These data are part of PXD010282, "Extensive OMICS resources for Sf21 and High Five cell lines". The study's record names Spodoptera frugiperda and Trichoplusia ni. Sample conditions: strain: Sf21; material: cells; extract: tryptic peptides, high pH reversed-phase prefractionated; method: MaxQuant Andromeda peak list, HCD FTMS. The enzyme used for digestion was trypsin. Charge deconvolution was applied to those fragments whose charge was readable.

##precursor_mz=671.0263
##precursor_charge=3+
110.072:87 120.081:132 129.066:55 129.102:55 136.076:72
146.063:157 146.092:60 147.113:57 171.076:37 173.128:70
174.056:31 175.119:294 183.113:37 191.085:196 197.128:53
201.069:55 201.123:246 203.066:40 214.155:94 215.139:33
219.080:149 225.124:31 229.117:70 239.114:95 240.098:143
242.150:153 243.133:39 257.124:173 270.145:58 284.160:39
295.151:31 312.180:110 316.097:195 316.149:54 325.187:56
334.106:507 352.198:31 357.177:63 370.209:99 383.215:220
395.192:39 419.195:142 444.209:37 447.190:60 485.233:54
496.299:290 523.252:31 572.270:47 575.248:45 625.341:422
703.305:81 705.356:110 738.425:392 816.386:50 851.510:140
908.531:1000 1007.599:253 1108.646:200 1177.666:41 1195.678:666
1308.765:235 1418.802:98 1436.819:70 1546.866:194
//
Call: MSDIQQISTVGLLELAHR
How sure: 99%
Mods: none; Calculated mass: 2010.0568 Da; Cleavages seen: 16 of 17; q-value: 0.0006; From protein: protein O-GlcNAc transferase (LOC118276516, A0A2H1VIU1); Location: 40-57; Protein's organism: Spodoptera frugiperda; Residues whose order the peaks leave open: M1-S2
Assigned peaks:
110.07	imm(H)
173.13	internal IS-CO
175.12	y1
183.11	internal IS-H2O
191.09	a2
201.07	b2-H2O
201.12	internal IS
203.07	internal SD
214.16	internal IQ-CO
215.14	internal LE-CO
219.08	b2
225.12	internal LE-H2O
229.12	internal DI
242.15	internal IQ
243.13	internal LE
257.12	internal QQ
295.15	y2-NH3
312.18	y2
316.10	b3-H2O
316.15	internal SDI
334.11	b3
357.18	internal DIQ
370.21	internal IQQ
383.22	y3
419.20	a4
444.21	internal SDIQ
447.19	b4
485.23	internal DIQQ
496.30	y4
575.25	b5
625.34	y5
703.31	b6
738.43	y6
816.39	b7
851.51	y7
908.53	y8
1007.60	y9
1108.65	y10
1177.67	y11-H2O
1195.68	y11
1308.77	y12
1418.80	y13-H2O
1436.82	y13
1546.87	y14-H2O